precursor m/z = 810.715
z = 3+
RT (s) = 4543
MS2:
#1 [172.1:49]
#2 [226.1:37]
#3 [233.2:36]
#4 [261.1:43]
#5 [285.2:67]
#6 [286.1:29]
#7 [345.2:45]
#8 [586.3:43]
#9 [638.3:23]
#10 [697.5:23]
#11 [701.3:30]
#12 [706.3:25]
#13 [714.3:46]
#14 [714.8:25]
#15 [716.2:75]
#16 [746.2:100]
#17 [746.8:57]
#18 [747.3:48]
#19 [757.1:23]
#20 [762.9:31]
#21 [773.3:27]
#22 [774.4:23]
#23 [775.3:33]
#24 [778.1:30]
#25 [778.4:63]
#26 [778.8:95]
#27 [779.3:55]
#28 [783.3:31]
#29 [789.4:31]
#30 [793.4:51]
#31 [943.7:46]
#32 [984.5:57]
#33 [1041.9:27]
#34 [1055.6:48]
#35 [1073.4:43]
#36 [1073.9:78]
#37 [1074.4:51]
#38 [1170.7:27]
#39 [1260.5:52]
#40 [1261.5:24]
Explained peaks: 1073.9 [y19++]; 716.2 [y19+++]; 285.2 [b3+]; 1260.5 [y12+]; 172.1 [b2+]; 943.7 [y17++]; 345.2 [y3+]; 1170.7 [b10+]; 706.3 [y6+]; 1261.5 [y12+ iso1]
Leading candidate: NGLPYFSYDLGSGDTHTM[Oxidation]IPTK - fairly high, 90%
PTMs: oxidation on M18 | Calculated mass: 2429.1209 Da | Explained intensity: 28% | Source protein: Laminin subunit alpha-2 (LAMA2, P24043) | Location: 2820-2841 | Species: Homo sapiens | Observed mass: 2429.123 Da

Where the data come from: Organism of origin: Homo sapiens. The study asks how long-lived oocytes keep mitochondrial activity while avoiding reactive oxygen species, and whether early oocytes lack mitochondrial complex I. In this human dataset, primordial follicles and ovarian somatic cells from ovarian surgery tissue (pooled from two individuals) were compared by label-free proteomics. The proteins had been digested by trypsin. The instrument in this experiment was Orbitrap Eclipse; ions were fragmented by HCD. Fragment m/z values are accurate only to about 0.5.